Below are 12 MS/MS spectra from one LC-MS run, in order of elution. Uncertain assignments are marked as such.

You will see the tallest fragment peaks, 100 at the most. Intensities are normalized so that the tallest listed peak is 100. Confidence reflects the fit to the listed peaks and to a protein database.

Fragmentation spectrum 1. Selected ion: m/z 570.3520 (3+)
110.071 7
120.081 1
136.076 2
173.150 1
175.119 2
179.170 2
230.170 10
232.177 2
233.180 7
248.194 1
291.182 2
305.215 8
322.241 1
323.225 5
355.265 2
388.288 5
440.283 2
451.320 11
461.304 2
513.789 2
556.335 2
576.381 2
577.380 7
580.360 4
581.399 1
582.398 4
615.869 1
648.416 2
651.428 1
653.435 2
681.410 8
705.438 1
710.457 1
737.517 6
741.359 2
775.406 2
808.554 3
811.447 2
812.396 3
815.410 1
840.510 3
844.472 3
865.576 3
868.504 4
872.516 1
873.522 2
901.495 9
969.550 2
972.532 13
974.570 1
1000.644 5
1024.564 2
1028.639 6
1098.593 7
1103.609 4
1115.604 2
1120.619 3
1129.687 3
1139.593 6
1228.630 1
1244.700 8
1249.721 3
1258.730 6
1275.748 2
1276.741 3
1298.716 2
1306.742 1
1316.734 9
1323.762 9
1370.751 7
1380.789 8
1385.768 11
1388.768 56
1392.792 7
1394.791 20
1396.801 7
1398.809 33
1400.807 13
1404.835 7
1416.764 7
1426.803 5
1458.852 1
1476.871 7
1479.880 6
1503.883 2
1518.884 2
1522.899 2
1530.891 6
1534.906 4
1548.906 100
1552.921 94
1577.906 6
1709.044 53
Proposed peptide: [TMTpro]-K[TMTpro]AGYTEK[TMTpro] - fairly high
Precursor mass error: +0.0 ppm | Measured neutral mass: 1708.034 Da
Fragment annotation: immonium Y 136.076, intact tag 305.215, y1 451.320, y2 580.360, y3 681.410, b1 737.517, b2 808.554, y4 844.472, b3 865.576, y5 901.495, y6 972.532, a4 1000.644, b4 1028.639, b5 1129.687, b6 1258.730, p 1709.044

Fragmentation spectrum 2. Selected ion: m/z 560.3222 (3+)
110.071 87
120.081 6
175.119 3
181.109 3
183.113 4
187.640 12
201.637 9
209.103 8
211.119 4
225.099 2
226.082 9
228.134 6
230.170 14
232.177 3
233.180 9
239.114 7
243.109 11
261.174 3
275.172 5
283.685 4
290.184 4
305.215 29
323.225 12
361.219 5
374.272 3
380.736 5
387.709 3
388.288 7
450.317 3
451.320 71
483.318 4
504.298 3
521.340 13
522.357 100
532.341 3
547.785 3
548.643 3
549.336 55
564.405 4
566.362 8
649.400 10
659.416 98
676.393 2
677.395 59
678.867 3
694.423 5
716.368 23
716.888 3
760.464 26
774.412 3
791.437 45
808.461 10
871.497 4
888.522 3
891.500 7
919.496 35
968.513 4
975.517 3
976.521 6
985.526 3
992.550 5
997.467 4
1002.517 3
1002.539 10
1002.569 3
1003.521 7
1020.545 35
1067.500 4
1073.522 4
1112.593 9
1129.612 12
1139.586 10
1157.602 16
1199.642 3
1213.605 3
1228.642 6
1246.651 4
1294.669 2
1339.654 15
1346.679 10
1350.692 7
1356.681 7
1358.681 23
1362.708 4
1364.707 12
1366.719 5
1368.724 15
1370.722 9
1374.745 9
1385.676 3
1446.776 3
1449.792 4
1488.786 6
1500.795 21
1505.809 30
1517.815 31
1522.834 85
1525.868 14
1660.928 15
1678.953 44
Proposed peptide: [TMTpro]-PFQNQTHAK[TMTpro] - high
Precursor mass error: -0.0 ppm | Measured neutral mass: 1677.945 Da
Fragment annotation: immonium H 110.071, immonium F 120.081, internal-HA-CO 181.109, internal-HA 209.103, internal-TH-CO 211.119, internal-TH 239.114, internal-QN 243.109, intact tag 305.215, a1 374.272, y4++ 380.736, y1 451.320, a2 521.340, y2 522.357, b2 549.336, a3 649.400, y3 659.416, b3 677.395, y4 760.464, b4-NH3 774.412, b4 791.437, y5-NH3 871.497, y5 888.522, a5 891.500, b5 919.496, a6 992.550, b6-H2O 1002.539, y6 1002.569, b6-NH3 1003.521, b6 1020.545, a7 1129.612, b7-H2O 1139.586, b7 1157.602, b8 1228.642, p 1678.953

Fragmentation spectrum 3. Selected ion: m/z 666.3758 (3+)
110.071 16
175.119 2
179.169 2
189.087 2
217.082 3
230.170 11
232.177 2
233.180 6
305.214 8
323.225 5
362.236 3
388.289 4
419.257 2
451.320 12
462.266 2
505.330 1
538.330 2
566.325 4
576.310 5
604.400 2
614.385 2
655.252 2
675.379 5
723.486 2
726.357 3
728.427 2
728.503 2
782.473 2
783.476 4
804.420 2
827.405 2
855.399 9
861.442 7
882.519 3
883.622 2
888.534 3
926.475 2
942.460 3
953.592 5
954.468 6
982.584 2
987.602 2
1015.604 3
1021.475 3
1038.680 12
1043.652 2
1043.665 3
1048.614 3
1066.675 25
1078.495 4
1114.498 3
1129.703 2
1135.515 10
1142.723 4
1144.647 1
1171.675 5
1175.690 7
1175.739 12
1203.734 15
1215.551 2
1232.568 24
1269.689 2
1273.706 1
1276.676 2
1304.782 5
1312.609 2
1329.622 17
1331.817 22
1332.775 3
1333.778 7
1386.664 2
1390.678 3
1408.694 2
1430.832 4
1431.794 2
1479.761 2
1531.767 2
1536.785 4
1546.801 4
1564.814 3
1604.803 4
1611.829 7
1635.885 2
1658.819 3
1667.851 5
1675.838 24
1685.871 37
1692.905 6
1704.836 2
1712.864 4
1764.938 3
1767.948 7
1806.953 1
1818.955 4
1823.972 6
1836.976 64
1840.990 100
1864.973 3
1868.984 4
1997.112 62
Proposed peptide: [TMTpro]-GGFC[Carbamidomethyl]EVC[Carbamidomethyl]K[TMTpro]K[TMTpro] - fairly high
Precursor mass error: -0.0 ppm | Taxon: Rattus norvegicus | Measured neutral mass: 1996.106 Da
Fragment annotation: intact tag 305.214, b1 362.236, b2 419.257, y1 451.320, a3 538.330, b3 566.325, b4 726.357, a5 827.405, b5 855.399, y2 883.622, a6 926.475, b6 954.468, y3 1043.652, b7 1114.498, y4 1142.723, y6 1431.794, b8 1546.801, y8 1635.885, p 1997.112

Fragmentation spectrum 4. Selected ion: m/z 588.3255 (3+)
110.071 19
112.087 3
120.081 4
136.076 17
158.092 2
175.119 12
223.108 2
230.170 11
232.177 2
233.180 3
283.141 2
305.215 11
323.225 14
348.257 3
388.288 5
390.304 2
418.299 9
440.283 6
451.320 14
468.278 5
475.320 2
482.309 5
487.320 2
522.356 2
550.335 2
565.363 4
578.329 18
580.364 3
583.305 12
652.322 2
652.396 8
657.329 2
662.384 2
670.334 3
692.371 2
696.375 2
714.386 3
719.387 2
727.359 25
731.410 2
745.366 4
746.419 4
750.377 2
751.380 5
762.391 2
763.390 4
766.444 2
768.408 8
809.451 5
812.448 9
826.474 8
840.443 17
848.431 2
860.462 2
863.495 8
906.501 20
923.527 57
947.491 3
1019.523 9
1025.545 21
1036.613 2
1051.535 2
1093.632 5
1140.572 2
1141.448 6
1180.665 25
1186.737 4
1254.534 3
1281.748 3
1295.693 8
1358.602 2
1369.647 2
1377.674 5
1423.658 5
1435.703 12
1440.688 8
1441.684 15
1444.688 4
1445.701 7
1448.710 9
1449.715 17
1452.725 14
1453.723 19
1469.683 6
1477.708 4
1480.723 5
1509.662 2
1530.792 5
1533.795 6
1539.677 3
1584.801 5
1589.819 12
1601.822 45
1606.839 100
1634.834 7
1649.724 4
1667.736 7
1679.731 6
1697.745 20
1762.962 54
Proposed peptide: [TMTpro]-LC[Carbamidomethyl]PANSYSNK[TMTpro] selected as M+1 - fairly high
Measured neutral mass: 1761.955 Da (M+1 peak)
Fragment annotation: immonium Y 136.076, intact tag 305.215, a1 390.304, b1 418.299, y1 451.320, a2 550.335, y2 565.363, b2 578.329, y3 652.396, b4 746.419, b5 860.462, b6 947.491

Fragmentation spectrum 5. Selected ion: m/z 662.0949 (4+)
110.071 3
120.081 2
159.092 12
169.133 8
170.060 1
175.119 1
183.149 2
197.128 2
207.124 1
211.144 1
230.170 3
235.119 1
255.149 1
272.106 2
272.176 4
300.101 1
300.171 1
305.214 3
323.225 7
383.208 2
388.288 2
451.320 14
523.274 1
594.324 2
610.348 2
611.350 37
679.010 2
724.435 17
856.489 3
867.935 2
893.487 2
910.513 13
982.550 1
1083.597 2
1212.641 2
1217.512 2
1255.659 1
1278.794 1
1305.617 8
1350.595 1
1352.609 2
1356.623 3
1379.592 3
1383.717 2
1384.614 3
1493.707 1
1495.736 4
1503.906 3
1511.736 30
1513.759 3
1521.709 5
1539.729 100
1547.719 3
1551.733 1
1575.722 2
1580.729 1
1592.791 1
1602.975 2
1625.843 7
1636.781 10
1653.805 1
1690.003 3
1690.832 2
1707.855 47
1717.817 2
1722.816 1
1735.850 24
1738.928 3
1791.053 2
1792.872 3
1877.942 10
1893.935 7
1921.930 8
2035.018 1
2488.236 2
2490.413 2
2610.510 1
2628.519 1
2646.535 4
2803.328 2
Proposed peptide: [TMTpro]-C[Carbamidomethyl]GVETSNN[Ammonia-loss]RPHPVWLC[Carbamidomethyl]K[TMTpro] - very low; or [TMTpro]-C[Carbamidomethyl]GVETSN[Ammonia-loss]NRPHPVWLC[Carbamidomethyl]K[TMTpro] - very low
Measured neutral mass: 2644.350 Da
Fragment annotation (top candidate): immonium H 110.071, immonium W 159.092, internal-PV-CO 169.133, internal-PV 197.128, internal-PH-CO 207.124, internal-PH 235.119, internal-WL-CO 272.176, internal-WL 300.171, intact tag 305.214, internal-PVW 383.208, y1 451.320, y2-NH3 594.324, y2 611.350, b15+++ 679.010, y3 724.435, y4-NH3 893.487, y4 910.513, b9 1305.617, a11 1511.736, b11-H2O 1521.709, b11 1539.729, b12 1636.781, a13 1707.855, b13 1735.850, a14 1893.935, b14 1921.930, b15 2035.018

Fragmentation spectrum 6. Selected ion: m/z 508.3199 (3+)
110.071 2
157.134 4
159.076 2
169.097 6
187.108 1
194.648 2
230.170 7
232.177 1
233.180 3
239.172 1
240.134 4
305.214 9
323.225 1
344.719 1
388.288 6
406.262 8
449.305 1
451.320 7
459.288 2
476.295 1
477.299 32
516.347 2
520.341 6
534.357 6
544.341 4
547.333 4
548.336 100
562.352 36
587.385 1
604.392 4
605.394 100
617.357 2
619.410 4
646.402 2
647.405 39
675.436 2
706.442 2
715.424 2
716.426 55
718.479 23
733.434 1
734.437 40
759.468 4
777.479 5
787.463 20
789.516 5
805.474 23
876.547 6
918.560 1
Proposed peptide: [TMTpro]-TAAVSAIAT[Dehydrated]K[TMTpro] - fairly high
Precursor mass error: +0.2 ppm | Taxon: Rattus norvegicus | Measured neutral mass: 1521.938 Da
Fragment annotation: internal-SA 159.076, internal-VS-H2O 169.097, internal-VS 187.108, intact tag 305.214, b1 406.262, a2 449.305, y1 451.320, b2-H2O 459.288, b2 477.299, y2-H2O 516.347, a3 520.341, y2 534.357, b3 548.336, y3-H2O 587.385, y3 605.394, a4 619.410, b4 647.405, a5 706.442, b5-H2O 716.426, y4 718.479, b5 734.437, a6 777.479, b6-H2O 787.463, y5 789.516, b6 805.474, y6 876.547, b7 918.560

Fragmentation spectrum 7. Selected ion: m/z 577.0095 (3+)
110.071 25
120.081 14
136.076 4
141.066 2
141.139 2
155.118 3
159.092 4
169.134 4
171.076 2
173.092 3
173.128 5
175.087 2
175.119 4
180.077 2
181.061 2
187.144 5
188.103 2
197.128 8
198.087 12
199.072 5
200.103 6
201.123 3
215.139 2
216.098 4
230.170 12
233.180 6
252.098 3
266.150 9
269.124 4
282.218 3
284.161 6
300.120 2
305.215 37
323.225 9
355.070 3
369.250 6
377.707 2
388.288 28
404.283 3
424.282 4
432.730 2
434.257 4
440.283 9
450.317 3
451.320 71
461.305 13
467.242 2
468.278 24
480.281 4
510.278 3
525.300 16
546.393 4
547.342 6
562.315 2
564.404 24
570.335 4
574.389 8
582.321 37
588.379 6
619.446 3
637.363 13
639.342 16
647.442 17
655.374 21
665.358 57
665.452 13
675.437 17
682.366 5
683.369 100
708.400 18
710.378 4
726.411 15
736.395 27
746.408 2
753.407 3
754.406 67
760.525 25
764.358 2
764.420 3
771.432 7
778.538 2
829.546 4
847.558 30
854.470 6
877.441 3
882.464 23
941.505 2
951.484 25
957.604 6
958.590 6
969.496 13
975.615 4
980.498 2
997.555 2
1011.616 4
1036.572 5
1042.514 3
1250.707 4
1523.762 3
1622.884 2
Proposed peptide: [TMTpro]-YGGTAQSLT[Dehydrated]LK[TMTpro] - medium; or [TMTpro]-YGGTAQS[Dehydrated]LTLK[TMTpro] - very low
Taxon: Rattus norvegicus | Measured neutral mass: 1728.007 Da
Fragment annotation (top candidate): immonium Y 136.076, internal-LT[Dehydrated]-CO 169.134, internal-TA 173.092, internal-SL-CO 173.128, internal-QS-CO 188.103, internal-LT[Dehydrated] 197.128, internal-QS-H2O 198.087, internal-AQ 200.103, internal-SL 201.123, internal-QS 216.098, internal-SLT[Dehydrated]-H2O 266.150, internal-SLT[Dehydrated] 284.161, intact tag 305.215, y5++ 424.282, a1 440.283, y1 451.320, b1 468.278, b2 525.300, y2-H2O 546.393, y2 564.404, b3 582.321, y3 647.442, a4 655.374, b4-H2O 665.358, b4 683.369, a5 726.411, b5-H2O 736.395, b5 754.406, y4 760.525, y5-H2O 829.546, y5 847.558, a6 854.470, b6 882.464, a7 941.505, b7-H2O 951.484, y6-H2O 957.604, y6-NH3 958.590, b7 969.496, y6 975.615

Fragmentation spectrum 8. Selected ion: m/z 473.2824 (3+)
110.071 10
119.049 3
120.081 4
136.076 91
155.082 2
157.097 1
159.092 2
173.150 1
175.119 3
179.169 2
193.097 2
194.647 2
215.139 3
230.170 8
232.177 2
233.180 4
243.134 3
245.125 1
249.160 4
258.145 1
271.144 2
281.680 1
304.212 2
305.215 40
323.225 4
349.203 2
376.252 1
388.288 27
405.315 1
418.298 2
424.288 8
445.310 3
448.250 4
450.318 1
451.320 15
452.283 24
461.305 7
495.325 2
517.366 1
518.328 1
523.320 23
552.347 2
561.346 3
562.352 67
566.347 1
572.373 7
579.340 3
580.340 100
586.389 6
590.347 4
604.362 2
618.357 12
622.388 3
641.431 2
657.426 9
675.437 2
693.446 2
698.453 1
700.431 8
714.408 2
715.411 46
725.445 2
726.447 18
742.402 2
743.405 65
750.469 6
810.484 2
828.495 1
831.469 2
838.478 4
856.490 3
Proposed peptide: [TMTpro]-FAGYIE[Dehydrated]K[TMTpro] - fairly high
Precursor mass error: -0.6 ppm | Taxon: Rattus norvegicus | Measured neutral mass: 1416.825 Da
Fragment annotation: immonium F 120.081, immonium Y 136.076, y2++ 281.680, intact tag 305.215, a1 424.288, y1 451.320, b1 452.283, a2 495.325, b2 523.320, a3 552.347, y2 562.352, b3 580.340, y3-H2O 657.426, y3 675.437, a4 715.411, b4 743.405, a5 828.495, b5-H2O 838.478, b5 856.490

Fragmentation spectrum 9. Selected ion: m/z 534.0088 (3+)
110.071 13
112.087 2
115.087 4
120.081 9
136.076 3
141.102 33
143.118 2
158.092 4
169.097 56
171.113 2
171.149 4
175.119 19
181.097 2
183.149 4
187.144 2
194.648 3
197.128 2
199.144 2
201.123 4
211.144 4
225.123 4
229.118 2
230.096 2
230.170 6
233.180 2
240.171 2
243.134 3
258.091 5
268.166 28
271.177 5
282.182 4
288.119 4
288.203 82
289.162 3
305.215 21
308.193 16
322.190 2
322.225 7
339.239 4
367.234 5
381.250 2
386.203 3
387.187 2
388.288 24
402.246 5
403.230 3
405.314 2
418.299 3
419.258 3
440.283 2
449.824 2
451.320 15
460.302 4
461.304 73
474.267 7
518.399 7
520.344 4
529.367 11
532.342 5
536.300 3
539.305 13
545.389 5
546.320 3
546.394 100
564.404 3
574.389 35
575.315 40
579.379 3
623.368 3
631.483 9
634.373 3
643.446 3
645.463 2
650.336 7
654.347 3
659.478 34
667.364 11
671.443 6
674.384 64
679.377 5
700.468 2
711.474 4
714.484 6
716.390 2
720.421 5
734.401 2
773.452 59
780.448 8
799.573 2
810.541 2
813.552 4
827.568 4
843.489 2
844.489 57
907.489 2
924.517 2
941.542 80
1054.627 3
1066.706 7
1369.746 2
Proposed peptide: LK[TMTpro]LPAVVTADLR - high
Precursor mass error: +0.1 ppm | Taxon: Rattus norvegicus | Measured neutral mass: 1599.005 Da
Fragment annotation: immonium R-NH3 112.087, internal-PA-CO 141.102, internal-AV-CO 143.118, y1-NH3 158.092, internal-PA 169.097, internal-AV 171.113, internal-VV-CO 171.149, y1 175.119, internal-LP-CO 183.149, internal-VV 199.144, internal-VT 201.123, internal-LP 211.144, internal-DL 229.118, internal-PAV 268.166, y2-NH3 271.177, internal-LPA 282.182, internal-TAD 288.119, y2 288.203, intact tag 305.215, internal-PAVV 367.234, internal-LPAV 381.250, y3-NH3 386.203, internal-VTAD 387.187, y3 403.230, y4 474.267, a2 518.399, b2-NH3 529.367, b2 546.394, y5 575.315, a3 631.483, internal-K[TMTpro]LP 643.446, b3 659.478, y6 674.384, internal-K[TMTpro]LPA 714.484, y7 773.452, a5 799.573, b5-NH3 810.541, b5 827.568, y8 844.489, y9-NH3 924.517, y9 941.542, y10 1054.627

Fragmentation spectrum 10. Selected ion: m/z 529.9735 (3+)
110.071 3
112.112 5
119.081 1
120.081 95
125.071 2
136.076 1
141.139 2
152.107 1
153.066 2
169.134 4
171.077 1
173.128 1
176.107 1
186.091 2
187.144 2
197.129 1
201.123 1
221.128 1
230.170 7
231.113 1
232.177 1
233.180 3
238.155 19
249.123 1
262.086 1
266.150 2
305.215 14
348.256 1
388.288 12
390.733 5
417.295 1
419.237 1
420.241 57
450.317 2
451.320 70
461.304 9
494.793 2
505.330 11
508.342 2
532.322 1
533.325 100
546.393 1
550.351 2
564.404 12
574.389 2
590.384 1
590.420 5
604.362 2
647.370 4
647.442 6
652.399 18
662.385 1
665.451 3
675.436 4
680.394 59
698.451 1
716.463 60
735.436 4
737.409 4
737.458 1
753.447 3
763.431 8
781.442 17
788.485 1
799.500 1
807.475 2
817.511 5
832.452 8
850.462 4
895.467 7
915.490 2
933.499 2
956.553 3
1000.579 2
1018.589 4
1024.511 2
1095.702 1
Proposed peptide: [TMTpro]-DLFTC[Carbamidomethyl]T[Dehydrated]IK[TMTpro] - fairly high
Precursor mass error: -0.0 ppm | Taxon: Rattus norvegicus | Measured neutral mass: 1586.899 Da
Fragment annotation: immonium F 120.081, internal-T[Dehydrated]I-CO 169.134, internal-T[Dehydrated]I 197.129, internal-FT-CO 221.128, internal-FT-H2O 231.113, internal-FT 249.123, internal-TC[Carbamidomethyl] 262.086, intact tag 305.215, b1 420.241, y1 451.320, a2 505.330, b2 533.325, y2-H2O 546.393, y2 564.404, y3 647.442, a3 652.399, b3-H2O 662.385, b3 680.394, a4 753.447, b4-H2O 763.431, b4 781.442, y4 807.475, b6 1024.511

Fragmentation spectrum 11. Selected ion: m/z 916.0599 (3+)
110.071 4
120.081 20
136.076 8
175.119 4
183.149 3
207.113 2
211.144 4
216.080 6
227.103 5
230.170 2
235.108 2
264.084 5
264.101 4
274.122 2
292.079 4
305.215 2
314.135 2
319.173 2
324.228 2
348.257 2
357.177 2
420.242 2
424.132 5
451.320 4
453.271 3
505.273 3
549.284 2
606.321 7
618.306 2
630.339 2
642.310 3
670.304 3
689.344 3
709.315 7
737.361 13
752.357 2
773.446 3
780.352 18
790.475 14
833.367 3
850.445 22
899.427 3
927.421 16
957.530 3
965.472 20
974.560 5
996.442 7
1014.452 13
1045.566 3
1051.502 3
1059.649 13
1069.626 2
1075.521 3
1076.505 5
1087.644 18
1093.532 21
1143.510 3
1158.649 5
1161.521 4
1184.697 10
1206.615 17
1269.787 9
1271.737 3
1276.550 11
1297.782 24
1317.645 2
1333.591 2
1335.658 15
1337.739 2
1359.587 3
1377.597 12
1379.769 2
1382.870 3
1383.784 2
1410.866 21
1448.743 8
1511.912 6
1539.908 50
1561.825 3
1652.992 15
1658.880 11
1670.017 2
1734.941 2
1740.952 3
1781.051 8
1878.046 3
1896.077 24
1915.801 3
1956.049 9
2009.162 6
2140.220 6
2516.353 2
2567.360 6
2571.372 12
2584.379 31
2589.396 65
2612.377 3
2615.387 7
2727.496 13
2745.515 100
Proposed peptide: [TMTpro]-DEC[Carbamidomethyl]AFSFDTPESEGGLYIC[Carbamidomethyl]MN - high
Precursor mass error: +0.3 ppm | Taxon: Rattus norvegicus | Measured neutral mass: 2745.158 Da
Fragment annotation: immonium F 120.081, immonium Y 136.076, y2 264.101, intact tag 305.215, b1 420.242, y3 424.132, b2 549.284, b3 709.315, a4 752.357, b4 780.352, a5 899.427, b5 927.421, b6-H2O 996.442, b6 1014.452, b7-H2O 1143.510, b7 1161.521, b8 1276.550, b9-H2O 1359.587, b9 1377.597, b15-H2O 1915.801

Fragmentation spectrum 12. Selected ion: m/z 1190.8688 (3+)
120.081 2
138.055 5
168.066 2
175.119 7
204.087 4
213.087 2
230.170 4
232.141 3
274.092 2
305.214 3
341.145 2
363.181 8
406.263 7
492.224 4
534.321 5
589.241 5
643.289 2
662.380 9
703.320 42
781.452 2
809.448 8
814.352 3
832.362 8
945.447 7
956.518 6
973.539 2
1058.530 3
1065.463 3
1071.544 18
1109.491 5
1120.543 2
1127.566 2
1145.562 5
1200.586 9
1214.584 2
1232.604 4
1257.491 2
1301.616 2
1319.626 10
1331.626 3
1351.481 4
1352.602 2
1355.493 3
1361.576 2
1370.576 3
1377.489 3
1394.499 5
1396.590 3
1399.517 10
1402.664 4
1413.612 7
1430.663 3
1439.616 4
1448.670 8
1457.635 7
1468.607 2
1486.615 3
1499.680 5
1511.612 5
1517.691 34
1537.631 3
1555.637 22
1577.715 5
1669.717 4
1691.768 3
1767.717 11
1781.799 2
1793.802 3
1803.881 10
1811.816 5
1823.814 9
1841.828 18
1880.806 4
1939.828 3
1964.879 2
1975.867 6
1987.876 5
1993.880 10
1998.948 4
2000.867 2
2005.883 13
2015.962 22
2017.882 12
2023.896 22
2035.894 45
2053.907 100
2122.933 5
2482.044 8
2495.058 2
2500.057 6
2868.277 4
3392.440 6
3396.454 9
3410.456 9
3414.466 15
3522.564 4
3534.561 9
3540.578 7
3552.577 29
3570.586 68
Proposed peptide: [TMTpro]-TQQFFDEMADPDLLEESSSLLEPNEMGR plus a calcium ion in place of two protons (+37.947 Da), site not determined - fairly high
Taxon: Rattus norvegicus | Measured neutral mass: 3569.585 Da
Fragment annotation: immonium F 120.081, y1 175.119, internal-DP 213.087, y2 232.141, intact tag 305.214, internal-EPN 341.145, y3 363.181, b1 406.263, y4 492.224, b2 534.321, y5-NH3 589.241, b3 662.380, y6 703.320, a4 781.452, b4 809.448, y7-H2O 814.352, y7 832.362, y8 945.447, b5 956.518, y9 1058.530, b6 1071.544, y10 1145.562, b7 1200.586, y11-H2O 1214.584, y11 1232.604, y12-H2O 1301.616, y12 1319.626, b8 1331.626, b9 1402.664, y13-H2O 1430.663, y13 1448.670, b10-H2O 1499.680, b10 1517.691, y14 1577.715, b12 1767.717, y16 1803.881, b13 1880.806, y17-NH3 1939.828, b14-H2O 1975.867, b14 1993.880, y18-H2O 2035.894, y18 2053.907, b15 2122.933, y22-H2O 2482.044, b19-H2O 2495.058, y22 2500.057, b22 2868.277, b27 3396.454, p 3570.586

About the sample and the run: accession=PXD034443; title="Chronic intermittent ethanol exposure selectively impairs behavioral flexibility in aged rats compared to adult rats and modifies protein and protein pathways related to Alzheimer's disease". Sample origin: Rattus norvegicus. Conditions of this sample: material: hippocampus; time: young adult (8 weeks old at start); tmt mix: ethanol gavage and water gavage rats; fraction: 12. Protein digestion was performed with trypsin. Measurements were performed with Q Exactive HF as the instrument.